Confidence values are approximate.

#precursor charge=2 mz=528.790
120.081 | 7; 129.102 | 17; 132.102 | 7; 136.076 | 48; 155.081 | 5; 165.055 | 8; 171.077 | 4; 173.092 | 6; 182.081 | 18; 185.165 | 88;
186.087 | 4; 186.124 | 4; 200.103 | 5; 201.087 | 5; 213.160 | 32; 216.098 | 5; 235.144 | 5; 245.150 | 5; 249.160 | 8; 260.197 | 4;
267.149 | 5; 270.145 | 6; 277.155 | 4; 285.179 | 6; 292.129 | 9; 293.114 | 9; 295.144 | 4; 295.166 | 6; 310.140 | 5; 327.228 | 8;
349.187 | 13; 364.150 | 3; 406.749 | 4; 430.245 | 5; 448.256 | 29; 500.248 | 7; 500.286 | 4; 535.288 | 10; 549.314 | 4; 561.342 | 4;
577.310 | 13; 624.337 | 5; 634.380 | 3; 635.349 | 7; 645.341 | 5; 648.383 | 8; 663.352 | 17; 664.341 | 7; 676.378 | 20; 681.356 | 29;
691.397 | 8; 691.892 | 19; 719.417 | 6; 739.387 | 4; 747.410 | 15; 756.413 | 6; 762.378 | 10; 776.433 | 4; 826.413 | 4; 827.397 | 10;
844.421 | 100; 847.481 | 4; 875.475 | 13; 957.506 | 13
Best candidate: VLYGKVSQY, firm, 99%
Modified residues: none
Elemental formula: C50H77N11O14
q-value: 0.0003
Protein match: Protein unc-93 homolog A (UNC93A, Q86WB7)
Position in protein: 308-316
Organism: Homo sapiens
Fragment assignments: immonium Y = 136.076, y1+ = 182.081, a2+ = 185.165, GK internal = 186.124, b2+ = 213.160, SQ internal = 216.098, LY-CO internal = 249.160, LY internal = 277.155, y2-H2O+ = 292.129, y2-NH3+ = 293.114, y2+ = 310.140, YGK internal = 349.187, YGKV internal = 448.256, b5+ = 561.342, y5+ = 624.337, y6-H2O+ = 663.352, y6+ = 681.356, y7-H2O+ = 826.413, y7-NH3+ = 827.397, y7+ = 844.421, y8+ = 957.506

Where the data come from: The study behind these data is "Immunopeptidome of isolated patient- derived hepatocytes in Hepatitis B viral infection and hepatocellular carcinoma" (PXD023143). Organism of origin: Homo sapiens. HLA-I immunoprecipitation from isolated hepatocytes; peptides eluted with 0.15% TFA, 10 kDa filtered, C18/HLB desalted; nanoLC (50 cm C18, 2 h gradient) on Orbitrap Fusion Lumos, positive mode, DDA with HCD fragmentation. Proteolytic digestion was not part of the sample preparation. Instrument and fragmentation method: Orbitrap Fusion Lumos, HCD.